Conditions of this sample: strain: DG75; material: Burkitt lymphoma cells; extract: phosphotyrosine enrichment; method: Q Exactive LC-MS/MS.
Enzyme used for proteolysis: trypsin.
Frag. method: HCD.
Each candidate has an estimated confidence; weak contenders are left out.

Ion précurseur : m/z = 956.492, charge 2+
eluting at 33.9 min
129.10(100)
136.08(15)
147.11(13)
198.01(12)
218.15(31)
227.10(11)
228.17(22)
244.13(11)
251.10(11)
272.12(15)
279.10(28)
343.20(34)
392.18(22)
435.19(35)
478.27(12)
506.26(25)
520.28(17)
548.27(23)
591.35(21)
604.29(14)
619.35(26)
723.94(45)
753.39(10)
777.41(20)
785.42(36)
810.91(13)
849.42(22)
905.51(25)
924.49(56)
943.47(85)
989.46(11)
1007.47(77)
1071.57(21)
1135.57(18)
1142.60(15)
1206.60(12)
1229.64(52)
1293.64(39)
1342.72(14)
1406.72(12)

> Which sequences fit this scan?
1. VKDYISAKPLEM(ox)SSEAK - 0.99

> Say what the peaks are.
129.10  y1-H2O
943.47  y9-CH4SO
1007.47  y9
924.49  p-CH4SO^2
1229.64  y12-CH4SO
1293.64  y12
343.20  b3
218.15  y2
619.35  b5
905.51  b8
506.26  b4
392.18  int. DYI
228.17  b2
1071.57  y10-CH4SO
591.35  a5
777.41  b7
1135.57  y10
520.28  int. KDYI
136.08  imm(Y)
1142.60  y11-CH4SO
604.29  y6-CH4SO
1342.72  y13-CH4SO
147.11  y1
1406.72  y13
478.27  a4
1206.60  y11
989.46  y9-H2O

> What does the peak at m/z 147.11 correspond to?
Identity of m/z 147.11: y1 - the last residue (K), charge 1+.

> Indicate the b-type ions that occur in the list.
b2, b3, b4, b5, b7 and b8.

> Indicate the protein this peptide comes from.
StAR-related lipid transfer protein 7, mitochondrial (STARD7, Q9NQZ5), residues 332 to 348.